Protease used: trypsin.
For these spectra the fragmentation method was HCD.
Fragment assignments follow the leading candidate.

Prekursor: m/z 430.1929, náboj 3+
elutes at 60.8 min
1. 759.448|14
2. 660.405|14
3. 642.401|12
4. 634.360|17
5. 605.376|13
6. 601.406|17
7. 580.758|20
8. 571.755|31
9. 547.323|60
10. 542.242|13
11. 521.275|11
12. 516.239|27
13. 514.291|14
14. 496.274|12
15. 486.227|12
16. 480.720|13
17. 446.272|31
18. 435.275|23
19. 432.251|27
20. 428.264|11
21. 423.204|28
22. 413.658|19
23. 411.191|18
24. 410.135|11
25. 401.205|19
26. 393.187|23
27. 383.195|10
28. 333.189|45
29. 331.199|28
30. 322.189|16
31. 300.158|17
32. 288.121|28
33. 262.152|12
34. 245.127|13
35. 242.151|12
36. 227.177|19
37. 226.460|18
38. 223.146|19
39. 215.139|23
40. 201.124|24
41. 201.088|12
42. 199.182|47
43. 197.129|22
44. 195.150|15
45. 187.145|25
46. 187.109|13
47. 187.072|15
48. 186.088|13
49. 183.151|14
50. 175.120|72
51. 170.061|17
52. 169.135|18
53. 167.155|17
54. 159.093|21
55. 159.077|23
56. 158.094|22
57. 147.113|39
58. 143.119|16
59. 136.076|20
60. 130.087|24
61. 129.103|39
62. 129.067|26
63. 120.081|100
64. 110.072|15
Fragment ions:
* 175.120 = y1+ +R
* 322.189 = y2+ +F
* 435.275 = y3+ +L
* 605.376 = y5+ +GL
* 480.720 = y8++ +D[Cation:Ca]AM
* 516.239 = y9++ +A
* 580.758 = y10++ +E
* 411.191 = y11+++ +A
* 129.067 = b2+ +GA
* 158.094 = y1-NH3+
* 571.755 = y10-H2O++
* 120.081 = Imm-F
Likeliest peptide: GAEADAMGLLFR and a calcium ion in place of two protons (+37.947 Da), position not fixed by the fragments
Confidence: 0.90